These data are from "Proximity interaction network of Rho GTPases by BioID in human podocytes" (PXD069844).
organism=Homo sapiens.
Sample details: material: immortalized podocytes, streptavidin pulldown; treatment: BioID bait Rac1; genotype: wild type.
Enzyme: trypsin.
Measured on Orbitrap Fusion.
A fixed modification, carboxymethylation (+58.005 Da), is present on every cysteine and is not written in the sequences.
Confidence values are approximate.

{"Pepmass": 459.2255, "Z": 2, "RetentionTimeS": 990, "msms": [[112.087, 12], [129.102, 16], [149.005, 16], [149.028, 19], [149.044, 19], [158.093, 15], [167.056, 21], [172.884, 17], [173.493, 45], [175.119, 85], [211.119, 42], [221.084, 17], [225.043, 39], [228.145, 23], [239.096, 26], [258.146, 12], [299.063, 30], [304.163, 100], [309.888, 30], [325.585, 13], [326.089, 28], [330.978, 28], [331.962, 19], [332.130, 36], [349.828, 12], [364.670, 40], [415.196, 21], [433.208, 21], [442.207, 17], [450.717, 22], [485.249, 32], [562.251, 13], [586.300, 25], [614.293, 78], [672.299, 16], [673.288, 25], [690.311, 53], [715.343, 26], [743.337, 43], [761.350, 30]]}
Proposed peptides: {"ARQEEER": "confident"}
Modifications: none | Molecular formula: C35H60N14O15 | Theoretical neutral mass: 916.4363 Da | Precursor mass error: +0.2 ppm | Intensity explained: 55% | Bond coverage: 5 of 6 | Protein's organism: Homo sapiens | Order not shown by the fragments: A1-R2
Annotation: y1 175.119 | y2 304.163 | y3 433.208 | y4 562.251 | y5 690.311 | b2 228.145 | b4 485.249 | b5 614.293 | b6 743.337 | y1-NH3 158.093 | y3-H2O 415.196 | y5-H2O 672.299 | y5-NH3 673.288 | b2-NH3 211.119 | a5 586.300 | a6 715.343 | parent-NH3++ 450.717 | imm R-NH3 112.087